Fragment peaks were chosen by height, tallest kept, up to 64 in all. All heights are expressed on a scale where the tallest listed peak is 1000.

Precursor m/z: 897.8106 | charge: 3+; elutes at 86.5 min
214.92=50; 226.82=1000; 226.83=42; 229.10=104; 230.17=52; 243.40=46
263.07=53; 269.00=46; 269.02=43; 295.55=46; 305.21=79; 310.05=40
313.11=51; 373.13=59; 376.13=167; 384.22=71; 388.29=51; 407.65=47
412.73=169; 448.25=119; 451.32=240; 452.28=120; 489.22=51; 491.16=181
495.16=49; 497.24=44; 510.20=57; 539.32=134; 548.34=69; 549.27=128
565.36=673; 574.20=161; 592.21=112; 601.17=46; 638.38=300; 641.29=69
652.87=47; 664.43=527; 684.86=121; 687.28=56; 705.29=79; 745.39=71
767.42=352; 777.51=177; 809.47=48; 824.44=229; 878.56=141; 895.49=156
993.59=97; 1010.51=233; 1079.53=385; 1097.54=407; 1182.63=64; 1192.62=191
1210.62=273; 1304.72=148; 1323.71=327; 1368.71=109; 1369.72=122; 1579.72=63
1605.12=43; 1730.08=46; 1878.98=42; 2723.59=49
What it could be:
1. [TMTpro]-FSVEGADSILPM[Oxidation]MDTLVNK[TMTpro]	50%
2. [TMTpro]-FSVEGADSILPMM[Oxidation]DTLVNK[TMTpro]	50%
Localization is not certain.
From protein: oxoglutarate dehydrogenase (succinyl-transferring) (sucA, Q6MJP2); Species: Bdellovibrio bacteriovorus; Measured neutral mass: 2690.410 Da
Marked peaks, taking the likeliest candidate: 305.21 tag ion, 373.13 EGAD internal, 376.13 PM[Oxidation]M internal, 451.32 y1, 452.28 b1, 489.22 LPM[Oxidation]M internal, 491.16 PM[Oxidation]MD internal, 495.16 M[Oxidation]MDT internal, 539.32 b2, 548.34 y2-17, 565.36 y2, 592.21 PM[Oxidation]MDT internal, 638.38 b3, 652.87 y9-64^2, 664.43 y3, 684.86 y9^2, 705.29 PM[Oxidation]MDTL internal, 767.42 b4, 777.51 y4, 824.44 b5, 878.56 y5, 895.49 b6, 993.59 y6, 1010.51 b7, 1079.53 b8-18, 1097.54 b8, 1182.63 a9, 1192.62 b9-18, 1210.62 b9, 1304.72 y9-64, 1323.71 b10, 1368.71 y9, 1369.72 y9 isotope

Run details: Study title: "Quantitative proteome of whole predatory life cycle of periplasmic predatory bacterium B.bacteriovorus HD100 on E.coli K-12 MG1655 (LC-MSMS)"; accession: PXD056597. Species: Bdellovibrio bacteriovorus HD100. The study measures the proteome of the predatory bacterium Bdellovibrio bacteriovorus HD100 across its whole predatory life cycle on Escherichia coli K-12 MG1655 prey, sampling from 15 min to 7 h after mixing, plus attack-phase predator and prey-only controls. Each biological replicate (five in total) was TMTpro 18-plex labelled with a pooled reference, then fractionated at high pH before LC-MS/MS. Conditions of this sample: strain: HD100 and K-12 MG1655; material: cell pellet; genotype: wild type; medium: Ca/HEPES buffer. The peptides come from proteins digested with trypsin. These spectra were measured on Orbitrap Fusion Lumos.